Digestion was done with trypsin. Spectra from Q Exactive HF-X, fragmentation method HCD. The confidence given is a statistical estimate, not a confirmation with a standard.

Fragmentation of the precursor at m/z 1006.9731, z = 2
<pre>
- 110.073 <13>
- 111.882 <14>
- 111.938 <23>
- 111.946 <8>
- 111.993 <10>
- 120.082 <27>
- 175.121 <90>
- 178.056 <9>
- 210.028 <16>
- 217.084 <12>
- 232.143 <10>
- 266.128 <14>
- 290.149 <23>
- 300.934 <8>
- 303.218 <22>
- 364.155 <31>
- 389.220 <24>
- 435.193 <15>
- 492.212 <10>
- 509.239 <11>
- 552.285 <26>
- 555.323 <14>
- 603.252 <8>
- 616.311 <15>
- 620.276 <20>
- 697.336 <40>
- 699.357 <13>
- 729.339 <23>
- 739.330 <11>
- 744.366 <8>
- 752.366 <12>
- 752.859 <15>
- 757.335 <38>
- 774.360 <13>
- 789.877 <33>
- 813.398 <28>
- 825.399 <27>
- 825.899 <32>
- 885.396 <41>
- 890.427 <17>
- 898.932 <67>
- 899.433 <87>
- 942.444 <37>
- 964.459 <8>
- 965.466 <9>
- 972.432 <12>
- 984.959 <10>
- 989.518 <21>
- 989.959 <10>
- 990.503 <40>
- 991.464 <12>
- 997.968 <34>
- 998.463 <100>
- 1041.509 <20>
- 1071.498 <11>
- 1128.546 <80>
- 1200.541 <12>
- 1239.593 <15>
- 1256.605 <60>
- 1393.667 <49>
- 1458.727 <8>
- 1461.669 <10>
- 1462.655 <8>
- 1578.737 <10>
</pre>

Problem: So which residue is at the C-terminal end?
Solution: That is arginine (R).

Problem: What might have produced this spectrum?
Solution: TDFAGQHQSVENFYVDR
Posterior probability: 0.99

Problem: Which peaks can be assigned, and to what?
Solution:
110.073  H immonium
120.082  F immonium
175.121  y1
217.084  b2
266.128  int. QH
290.149  y2
364.155  b3
389.220  y3
435.193  b4
492.212  b5
552.285  y4
603.252  b6-17
620.276  b6
697.336  y11^2+
699.357  y5
729.339  a7
739.330  b7-18
752.366  y12-18^2+
752.859  y12-17^2+
757.335  b7
789.877  y13^2+
813.398  y6
825.399  y14^2+
825.899  y14^2+ isotope
885.396  b8
890.427  y15-17^2+
898.932  y15^2+
899.433  y15^2+ isotope
942.444  y7
972.432  b9
997.968  parent-18^2+
998.463  parent-17^2+
1041.509  y8
1071.498  b10
1128.546  y9
1200.541  b11
1256.605  y10
1393.667  y11
1461.669  b13
1578.737  y13

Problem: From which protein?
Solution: VIT family protein (KII88_09420, A0AB35G1L1, Leuconostoc gelidum), residues 98 to 114 (not unique: other genes encoding it, 1).